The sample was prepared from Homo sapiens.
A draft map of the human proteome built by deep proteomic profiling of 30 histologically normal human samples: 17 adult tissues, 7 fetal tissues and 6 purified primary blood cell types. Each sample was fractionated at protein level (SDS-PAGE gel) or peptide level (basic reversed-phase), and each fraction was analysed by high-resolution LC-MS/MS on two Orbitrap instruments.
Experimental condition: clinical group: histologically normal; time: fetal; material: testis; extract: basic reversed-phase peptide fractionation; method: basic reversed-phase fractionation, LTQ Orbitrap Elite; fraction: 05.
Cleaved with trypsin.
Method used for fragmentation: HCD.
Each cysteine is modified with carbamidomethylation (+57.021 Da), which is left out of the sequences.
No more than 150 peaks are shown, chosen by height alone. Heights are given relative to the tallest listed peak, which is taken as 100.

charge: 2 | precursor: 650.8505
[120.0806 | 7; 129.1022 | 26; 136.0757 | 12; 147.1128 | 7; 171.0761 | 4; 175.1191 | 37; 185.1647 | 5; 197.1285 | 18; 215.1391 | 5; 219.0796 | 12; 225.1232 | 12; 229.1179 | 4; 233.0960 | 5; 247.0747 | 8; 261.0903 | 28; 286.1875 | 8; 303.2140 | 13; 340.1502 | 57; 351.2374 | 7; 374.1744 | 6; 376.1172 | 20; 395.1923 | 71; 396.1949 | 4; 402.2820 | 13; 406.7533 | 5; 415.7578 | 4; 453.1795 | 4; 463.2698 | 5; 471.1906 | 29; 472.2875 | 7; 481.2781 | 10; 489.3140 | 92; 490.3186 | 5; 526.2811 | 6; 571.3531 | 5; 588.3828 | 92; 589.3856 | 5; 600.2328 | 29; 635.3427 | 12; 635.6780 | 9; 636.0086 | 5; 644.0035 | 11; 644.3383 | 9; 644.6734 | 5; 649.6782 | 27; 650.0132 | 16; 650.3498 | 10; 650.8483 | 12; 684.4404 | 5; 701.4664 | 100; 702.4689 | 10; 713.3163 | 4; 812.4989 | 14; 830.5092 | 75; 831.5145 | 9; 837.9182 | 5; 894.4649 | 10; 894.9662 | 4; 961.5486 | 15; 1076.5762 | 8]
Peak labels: 701.4664 -> y6 | 588.3828 -> y5 | 489.3140 -> y4 | 830.5092 -> y7 | 340.1502 -> b3 | 175.1191 -> y1 | 471.1906 -> b4 | 600.2328 -> b5 | 261.0903 -> ME internal | 376.1172 -> DME internal | 197.1285 -> a2 | 961.5486 -> y8 | 812.4989 -> y7-H2O | 303.2140 -> y2 | 402.2820 -> y3 | 219.0796 -> DM-CO internal | 225.1232 -> b2 | 650.8483 -> parent++ | 702.4689 -> y6 13C | 481.2781 -> y8++ | 831.5145 -> y7 13C | 247.0747 -> DM internal | 286.1875 -> y2-NH3 | 1076.5762 -> y9 | 351.2374 -> y6++ | 472.2875 -> y4-NH3 | 374.1744 -> MEL internal | 589.3856 -> y5 13C | 406.7533 -> y7-H2O++ | 233.0960 -> ME-CO internal | 571.3531 -> y5-NH3 | 684.4404 -> y6-NH3 | 490.3186 -> y4 13C | 713.3163 -> b6 | 415.7578 -> y7++ | 453.1795 -> b4-H2O | 229.1179 -> LD internal
Proposed sequence: (pyro)-QLDMELVSVKR
Certainty: 99%
Formula: C56H97N15O18S | Error: +0.6 ppm | Share of listed intensity explained: 74% | Backbone bonds with an ion: 9 of 10 | Order not fixed by the main ion series: Q1-L2